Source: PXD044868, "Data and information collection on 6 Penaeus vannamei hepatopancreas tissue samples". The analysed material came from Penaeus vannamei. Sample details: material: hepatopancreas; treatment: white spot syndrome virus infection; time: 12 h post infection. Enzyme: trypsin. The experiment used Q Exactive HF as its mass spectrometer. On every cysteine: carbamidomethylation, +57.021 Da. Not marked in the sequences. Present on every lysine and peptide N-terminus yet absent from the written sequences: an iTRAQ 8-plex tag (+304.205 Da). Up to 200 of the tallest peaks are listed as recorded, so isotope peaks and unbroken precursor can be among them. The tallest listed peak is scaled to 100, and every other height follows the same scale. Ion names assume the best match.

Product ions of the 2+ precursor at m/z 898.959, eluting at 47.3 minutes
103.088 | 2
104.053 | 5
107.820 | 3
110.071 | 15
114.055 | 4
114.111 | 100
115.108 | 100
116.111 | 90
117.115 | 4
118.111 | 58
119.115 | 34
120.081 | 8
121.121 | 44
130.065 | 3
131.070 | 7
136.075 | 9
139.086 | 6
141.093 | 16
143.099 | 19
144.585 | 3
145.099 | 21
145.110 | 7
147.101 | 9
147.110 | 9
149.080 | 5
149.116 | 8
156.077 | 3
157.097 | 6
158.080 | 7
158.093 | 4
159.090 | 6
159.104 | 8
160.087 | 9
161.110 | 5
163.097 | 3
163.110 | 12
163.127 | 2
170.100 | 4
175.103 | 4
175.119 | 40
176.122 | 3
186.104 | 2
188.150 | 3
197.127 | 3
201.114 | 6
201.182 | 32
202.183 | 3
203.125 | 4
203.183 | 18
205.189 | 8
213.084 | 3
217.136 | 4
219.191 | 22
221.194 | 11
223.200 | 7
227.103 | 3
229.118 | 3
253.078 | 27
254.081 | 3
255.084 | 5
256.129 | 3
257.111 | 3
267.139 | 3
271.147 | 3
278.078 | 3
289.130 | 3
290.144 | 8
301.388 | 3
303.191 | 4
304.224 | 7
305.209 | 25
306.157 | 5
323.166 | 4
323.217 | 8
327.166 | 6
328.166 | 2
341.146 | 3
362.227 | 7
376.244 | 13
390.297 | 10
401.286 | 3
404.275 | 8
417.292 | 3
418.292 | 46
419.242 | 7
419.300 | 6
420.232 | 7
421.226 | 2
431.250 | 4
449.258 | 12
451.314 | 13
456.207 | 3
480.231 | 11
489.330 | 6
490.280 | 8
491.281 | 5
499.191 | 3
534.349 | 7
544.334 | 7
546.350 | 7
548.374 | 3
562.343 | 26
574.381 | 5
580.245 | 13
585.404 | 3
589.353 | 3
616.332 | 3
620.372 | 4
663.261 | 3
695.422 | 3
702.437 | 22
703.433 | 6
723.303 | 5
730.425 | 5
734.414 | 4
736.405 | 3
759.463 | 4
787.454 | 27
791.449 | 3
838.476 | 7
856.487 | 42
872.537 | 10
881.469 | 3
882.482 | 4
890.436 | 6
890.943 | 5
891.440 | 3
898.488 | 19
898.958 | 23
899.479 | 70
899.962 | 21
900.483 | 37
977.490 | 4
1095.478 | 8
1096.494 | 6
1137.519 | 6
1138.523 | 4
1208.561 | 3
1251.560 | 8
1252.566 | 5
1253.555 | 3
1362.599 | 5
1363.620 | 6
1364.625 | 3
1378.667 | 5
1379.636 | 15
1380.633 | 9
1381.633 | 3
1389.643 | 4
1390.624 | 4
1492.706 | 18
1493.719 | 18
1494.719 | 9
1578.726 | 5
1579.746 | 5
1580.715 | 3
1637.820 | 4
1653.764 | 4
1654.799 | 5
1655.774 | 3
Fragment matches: 175.119 -> y1 +R, 306.157 -> y2 +M, 419.242 -> y3 +I, 490.280 -> y4 +A, 589.353 -> y5 +V, 702.437 -> y6 +L, 977.490 -> y8 +CD, 1137.519 -> y9 +C, 1251.560 -> y10 +N, 1379.636 -> y11 +Q, 418.292 -> b1 +L, 546.350 -> b2 +Q, 1095.478 -> b6, 1208.561 -> b7 +L, 1378.667 -> b9 +VA, 158.093 -> y1-NH3, 289.130 -> y2-NH3, 1362.599 -> y11-NH3, 390.297 -> a1, 890.436 -> p-NH3^2, 898.958 -> p^2, 104.053 -> immonium M, 305.209 -> tag ion, 114.111 -> reporter ion, 115.108 -> reporter ion, 116.111 -> reporter ion, 117.115 -> reporter ion, 118.111 -> reporter ion, 119.115 -> reporter ion, 121.121 -> reporter ion, 176.122 -> y1 M+1, 419.300 -> b1 M+1, 491.281 -> y4 M+1, 890.943 -> p-NH3^2 M+1, 891.440 -> p-NH3^2 M+2, 1138.523 -> y9 M+1, 1252.566 -> y10 M+1, 1380.633 -> y11 M+1, 1381.633 -> y11 M+2
Match: LQNCCDLVAIMR (prob. 99%)
Molecular formula: C67[13C]7H129N22[15N]O22S3 | Bond coverage: 10 of 11 | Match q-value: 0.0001 | Residues whose order the peaks leave open: C5-D6